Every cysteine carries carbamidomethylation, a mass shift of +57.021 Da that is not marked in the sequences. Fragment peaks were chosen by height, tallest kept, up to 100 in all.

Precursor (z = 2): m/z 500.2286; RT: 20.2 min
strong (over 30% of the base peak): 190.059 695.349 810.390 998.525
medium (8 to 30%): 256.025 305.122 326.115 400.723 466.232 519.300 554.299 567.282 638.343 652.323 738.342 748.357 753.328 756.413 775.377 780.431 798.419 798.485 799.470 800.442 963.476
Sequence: (ac)-M(ox)DGATYQR
Confidence: 0.90
Molecular formula: C40H62N12O16S
Monoisotopic mass: 998.4127 Da
Bond coverage: 4 of 7
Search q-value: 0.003
Precursor neutral mass: 998.443 Da
Ions assigned: {"y3": 466.232, "y4": 567.282, "y6": 695.349, "y7": 810.390}

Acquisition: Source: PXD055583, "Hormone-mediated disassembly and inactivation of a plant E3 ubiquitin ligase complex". organism=Arabidopsis thaliana. Digestion enzyme: trypsin. MS/MS acquired on TripleTOF 5600.